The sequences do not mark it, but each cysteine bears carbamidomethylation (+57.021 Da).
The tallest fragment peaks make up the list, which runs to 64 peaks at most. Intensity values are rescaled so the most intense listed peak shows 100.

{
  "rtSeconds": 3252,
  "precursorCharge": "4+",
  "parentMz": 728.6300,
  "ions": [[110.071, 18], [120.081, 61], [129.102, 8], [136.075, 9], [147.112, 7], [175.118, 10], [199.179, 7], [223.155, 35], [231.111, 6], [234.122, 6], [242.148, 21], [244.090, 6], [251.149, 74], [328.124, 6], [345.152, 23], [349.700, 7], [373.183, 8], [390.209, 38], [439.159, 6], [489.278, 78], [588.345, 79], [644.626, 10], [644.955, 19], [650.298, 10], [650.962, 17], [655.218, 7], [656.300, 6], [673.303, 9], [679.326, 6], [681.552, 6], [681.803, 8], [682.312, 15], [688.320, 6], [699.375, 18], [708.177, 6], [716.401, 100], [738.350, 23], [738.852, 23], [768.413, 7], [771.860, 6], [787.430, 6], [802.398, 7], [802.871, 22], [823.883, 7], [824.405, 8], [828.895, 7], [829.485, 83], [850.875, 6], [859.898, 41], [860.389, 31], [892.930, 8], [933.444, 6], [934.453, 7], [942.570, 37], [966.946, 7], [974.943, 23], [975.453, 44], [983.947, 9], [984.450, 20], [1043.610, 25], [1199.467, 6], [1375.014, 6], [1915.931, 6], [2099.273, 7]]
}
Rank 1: QLPERYM(+15.99)MNSVLENFTILQVVTNR - 60%; or QLPERYMM(+15.99)NSVLENFTILQVVTNR - 30%
These differ only in where the modification sits.
Species: Homo sapiens
Fragment assignments, assuming the first:
y(6)	716.40
y(7)	829.49
y(5)	588.35
y(4)	489.28
F immonium	120.08
y(3)	390.21
y(8)	942.57
y(9)	1043.61
b(2)	242.15
y(6)-NH3	699.38
y(1)	175.12
Y immonium	136.08
y(3)-NH3	373.18
y(6)-H2O++	349.70
int(EN)	244.09

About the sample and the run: Species sampled: Homo sapiens. Proteins were digested with trypsin. MS2 fragmentation method: HCD.